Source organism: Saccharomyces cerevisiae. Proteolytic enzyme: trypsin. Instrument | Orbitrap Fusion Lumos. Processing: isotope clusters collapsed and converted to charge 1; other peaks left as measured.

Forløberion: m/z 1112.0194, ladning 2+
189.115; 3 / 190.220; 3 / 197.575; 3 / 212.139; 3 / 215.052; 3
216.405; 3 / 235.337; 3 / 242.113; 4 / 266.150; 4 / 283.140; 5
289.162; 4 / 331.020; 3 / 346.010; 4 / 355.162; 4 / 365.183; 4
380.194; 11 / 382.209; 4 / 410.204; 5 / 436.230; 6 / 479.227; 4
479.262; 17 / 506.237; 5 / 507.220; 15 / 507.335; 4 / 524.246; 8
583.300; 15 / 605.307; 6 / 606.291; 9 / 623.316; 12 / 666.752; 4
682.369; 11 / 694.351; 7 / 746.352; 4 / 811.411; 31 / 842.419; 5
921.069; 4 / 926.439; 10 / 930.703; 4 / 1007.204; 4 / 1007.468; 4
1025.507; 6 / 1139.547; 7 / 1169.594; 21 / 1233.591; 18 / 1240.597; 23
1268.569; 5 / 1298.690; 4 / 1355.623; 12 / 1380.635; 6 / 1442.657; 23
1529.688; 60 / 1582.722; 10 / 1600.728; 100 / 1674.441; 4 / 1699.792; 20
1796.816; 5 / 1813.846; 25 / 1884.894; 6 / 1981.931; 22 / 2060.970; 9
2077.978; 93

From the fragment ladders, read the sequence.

The precursor sits at m/z 1112.0194 with charge 2+, so the neutral mass is 2222.024 Da.

Reading from the C-terminal end, the y series starts at water plus a proton (19.018):
y2 289.162: +270.144 = tentatively N + R, order unknown
y3 436.230: +147.068 = F
y4 583.300: +147.070 = F
y5 682.369: +99.069 = V
y6 811.411: +129.042 = E
y7 926.439: +115.028 = D
y8 1025.507: +99.068 = V
y9 1139.547: +114.040 = N
y10 1240.597: +101.050 = T
y11 1355.623: +115.026 = D
y12 1442.657: +87.034 = S
y13 1529.688: +87.031 = S
y14 1600.728: +71.040 = A
y15 1699.792: +99.064 = V
y16 1813.846: +114.054 = N
y18 1981.931: +168.085 = tentatively A + P, order unknown
Delta mass, final y ion to intact peptide (MH+): 241.10 = residues left unassigned

Start at 1.007 (a proton) and follow the b series from the N-terminus:
b ion 242.113: +241.106 = residues left unassigned
b ion 410.204: +168.091 = tentatively A + P, order unknown
b ion 524.246: +114.042 = N
b ion 623.316: +99.070 = V
b ion 694.351: +71.035 = A

Partial sequence: {241.106}{168.091}NVASSDTNVDEVFF{270.144}.

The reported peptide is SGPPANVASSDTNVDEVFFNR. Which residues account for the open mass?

241.106 Da is SGP, whose residues add up to 241.106.
168.091 Da is PA, whose residues add up to 168.090.
270.144 Da is NR, whose residues add up to 270.144.
Calculated mass 2222.024 Da; observed 2222.024 Da.

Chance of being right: 0.99
Explained peaks: 242.113 = b3+ | 266.150 = internal-PPA | 283.140 = internal-PAN | 289.162 = y2+ | 380.194 = internal-PPAN | 382.209 = a5+ | 410.204 = b5+ | 436.230 = y3+ | 479.262 = internal-PPANV | 506.237 = b6-H2O+ | 507.220 = b6-NH3+ | 524.246 = b6+ | 583.300 = y4+ | 605.307 = b7-H2O+ | 606.291 = b7-NH3+ | 623.316 = b7+ | 682.369 = y5+ | 694.351 = b8+ | 811.411 = y6+ | 926.439 = y7+ | 1025.507 = y8+ | 1139.547 = y9+ | 1240.597 = y10+ | 1355.623 = y11+ | 1442.657 = y12+ | 1529.688 = y13+ | 1582.722 = y14-H2O+ | 1600.728 = y14+ | 1699.792 = y15+ | 1796.816 = y16-NH3+ | 1813.846 = y16+ | 1981.931 = y18+ | 2060.970 = y19-H2O+